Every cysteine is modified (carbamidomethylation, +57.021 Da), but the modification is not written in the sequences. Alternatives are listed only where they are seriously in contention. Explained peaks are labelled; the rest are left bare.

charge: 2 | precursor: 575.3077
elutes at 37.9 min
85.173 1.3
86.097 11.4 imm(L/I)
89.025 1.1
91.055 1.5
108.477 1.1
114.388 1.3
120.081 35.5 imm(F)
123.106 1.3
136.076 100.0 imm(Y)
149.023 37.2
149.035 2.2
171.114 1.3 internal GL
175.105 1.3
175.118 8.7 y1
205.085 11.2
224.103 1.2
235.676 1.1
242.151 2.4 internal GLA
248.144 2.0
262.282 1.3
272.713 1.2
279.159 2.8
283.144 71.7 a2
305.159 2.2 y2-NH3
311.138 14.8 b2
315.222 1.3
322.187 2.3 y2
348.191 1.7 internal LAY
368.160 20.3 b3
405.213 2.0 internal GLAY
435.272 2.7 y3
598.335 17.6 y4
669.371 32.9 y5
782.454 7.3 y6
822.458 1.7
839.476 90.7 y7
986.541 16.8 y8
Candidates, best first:
  YFGLAYLFR, probability 99%
Modifications: none | Elemental formula: C59H80N12O12 | Precursor mass error: -0.9 ppm | Cleavages seen: 8 of 8 | Order not fixed by the main ion series: none

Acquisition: Sample species: Homo sapiens. Recorded for this sample: run type: fraction series; strain: Hep3B; material: cells; health: hepatocellular carcinoma; method: Q Exactive, data-dependent LC-MS/MS; fraction: fraction 23. The method of fragmentation was HCD.